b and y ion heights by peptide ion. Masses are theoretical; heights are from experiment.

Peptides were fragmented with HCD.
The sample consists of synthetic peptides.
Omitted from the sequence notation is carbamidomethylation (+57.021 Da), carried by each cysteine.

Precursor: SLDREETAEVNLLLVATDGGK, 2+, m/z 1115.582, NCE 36
1583.828 | 30 <b14> / 1470.743 | 45 <b13> / 1357.659 | 25 <b12> / 1244.575 | 69 <b11> / 1130.532 | 29 <b10> / 1031.464 | 57 <b9> /
902.421 | 25 <b8> / 730.337 | 25 <b6> / 679.333 | 64 <b12²⁺> / 647.336 | 28 <y7> / 622.791 | 57 <b11²⁺> / 565.770 | 36 <b10²⁺> /
548.267 | 100 <y6> / 477.230 | 40 <y5> / 376.183 | 23 <y4> / 261.156 | 88 <y3> / 204.134 | 16 <y2> / 147.113 | 31 <y1>

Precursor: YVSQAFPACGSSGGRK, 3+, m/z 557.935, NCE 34
1194.568 | 11 <y12> / 1123.531 | 14 <y11> / 976.463 | 100 <y10> / 879.410 | 17 <y9> / 808.373 | 27 <y8> / 754.867 | 3 <y15²⁺> /
705.333 | 19 <y14²⁺> / 696.335 | 5 <b6> / 661.817 | 2 <y13²⁺> / 648.342 | 29 <y7> / 597.788 | 15 <y12²⁺> / 591.321 | 8 <y6> /
562.269 | 30 <y11²⁺> / 504.289 | 10 <y5> / 488.735 | 85 <y10²⁺> / 440.209 | 7 <y9²⁺> / 417.257 | 6 <y4> / 404.690 | 9 <y8²⁺> /
350.171 | 2 <b3> / 263.139 | 22 <b2> / 147.113 | 22 <y1>

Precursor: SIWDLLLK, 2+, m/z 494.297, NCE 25
900.555 | 1 <y7> / 841.482 | 1 <b7> / 787.471 | 100 <y6> / 728.398 | 1 <b6> / 615.314 | 1 <b5> / 601.392 | 8 <y5> /
502.230 | 1 <b4> / 486.365 | 4 <y4> / 450.781 | 3 <y7²⁺> / 394.239 | 7 <y6²⁺> / 387.203 | 1 <b3> / 373.281 | 1 <y3> /
260.197 | 2 <y2> / 201.123 | 24 <b2> / 147.113 | 2 <y1>